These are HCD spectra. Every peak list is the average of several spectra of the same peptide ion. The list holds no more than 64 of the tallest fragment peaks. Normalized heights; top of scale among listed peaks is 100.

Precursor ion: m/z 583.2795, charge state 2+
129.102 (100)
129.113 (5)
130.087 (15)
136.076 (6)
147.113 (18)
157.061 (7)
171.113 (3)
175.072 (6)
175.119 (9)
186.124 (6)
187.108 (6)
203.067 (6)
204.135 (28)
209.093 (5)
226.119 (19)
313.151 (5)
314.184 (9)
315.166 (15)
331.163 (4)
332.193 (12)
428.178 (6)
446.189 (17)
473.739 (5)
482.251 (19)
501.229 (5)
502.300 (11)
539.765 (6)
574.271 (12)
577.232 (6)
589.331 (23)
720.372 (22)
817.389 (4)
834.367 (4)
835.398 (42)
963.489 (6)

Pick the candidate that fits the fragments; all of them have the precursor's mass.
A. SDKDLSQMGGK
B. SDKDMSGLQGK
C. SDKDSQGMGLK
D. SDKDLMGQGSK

B, peptide SDKDMSGLQGK.

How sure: near certain
Fragment assignments: 129.10 [y1-H2O+] | 835.40 [y8+] | 204.14 [y2+] | 589.33 [y6+] | 720.37 [y7+] | 482.25 [y9++] | 147.11 [y1+] | 446.19 [b4+] | 130.09 [y1-NH3+] | 315.17 [y3-NH3+] | 332.19 [y3+] | 574.27 [parent-H2O++] | 502.30 [y5+] | 314.18 [y3-H2O+] | 186.12 [y2-H2O+] | 428.18 [b4-H2O+] | 175.07 [a2+] | 963.49 [y9+] | 577.23 [b5+] | 203.07 [b2+] | 187.11 [y2-NH3+] | 539.77 [y10++] | 473.74 [y9-NH3++] | 313.15 [b3-H2O+] | 834.37 [b8+] | 331.16 [b3+] | 817.39 [y8-H2O+] | 171.11 [int(GL)]